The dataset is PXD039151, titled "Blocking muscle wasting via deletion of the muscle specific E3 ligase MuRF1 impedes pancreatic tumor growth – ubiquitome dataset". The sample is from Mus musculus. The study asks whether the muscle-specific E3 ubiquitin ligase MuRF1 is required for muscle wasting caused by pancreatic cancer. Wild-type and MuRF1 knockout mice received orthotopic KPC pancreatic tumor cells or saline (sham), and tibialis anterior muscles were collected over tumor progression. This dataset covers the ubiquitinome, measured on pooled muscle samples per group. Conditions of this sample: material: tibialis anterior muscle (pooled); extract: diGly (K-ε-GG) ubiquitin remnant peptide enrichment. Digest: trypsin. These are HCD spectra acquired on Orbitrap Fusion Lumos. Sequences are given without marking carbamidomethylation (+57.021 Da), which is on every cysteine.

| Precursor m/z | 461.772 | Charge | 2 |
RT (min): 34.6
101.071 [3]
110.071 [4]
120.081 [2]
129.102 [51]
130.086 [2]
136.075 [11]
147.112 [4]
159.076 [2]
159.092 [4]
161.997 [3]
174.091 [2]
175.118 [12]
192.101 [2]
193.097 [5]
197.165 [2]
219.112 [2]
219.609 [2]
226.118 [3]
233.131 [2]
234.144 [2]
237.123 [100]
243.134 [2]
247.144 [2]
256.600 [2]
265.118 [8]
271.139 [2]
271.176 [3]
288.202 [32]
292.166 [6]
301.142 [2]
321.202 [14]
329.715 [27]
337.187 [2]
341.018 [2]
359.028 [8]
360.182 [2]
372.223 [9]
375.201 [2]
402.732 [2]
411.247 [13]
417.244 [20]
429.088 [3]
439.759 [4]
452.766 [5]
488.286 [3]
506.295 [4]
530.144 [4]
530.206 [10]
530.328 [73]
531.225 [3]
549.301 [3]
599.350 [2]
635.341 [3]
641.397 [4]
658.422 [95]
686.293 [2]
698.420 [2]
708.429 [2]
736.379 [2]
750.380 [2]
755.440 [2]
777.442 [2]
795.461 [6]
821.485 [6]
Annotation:
175.118  y1 +R
288.202  y2 +I
417.244  y3 +E
530.328  y4 +L
658.422  y5 +K
329.715  y5++
821.485  y6 +Y
411.247  y6++
265.118  b2 +TY
506.295  b4 +KL
635.341  b5 +E
271.176  y2-NH3
641.397  y5-NH3
321.202  y5-NH3++
402.732  y6-NH3++
375.201  b3-H2O
488.286  b4-H2O
237.123  a2
452.766  prec-H2O++
243.134  LE internal
292.166  YK internal
136.075  Imm-Y
Rank 1: TYKLEIR - high, 99%
Mods: none
Chemical formula: C42H71N11O12
Calculated monoisotopic mass: 921.5284 Da
Intensity explained: 72%
Cleavages seen: 6 of 6
Protein: Titin (Ttn, A2ASS6)
Protein positions: 13416-13422
Order not fixed by the main ion series: none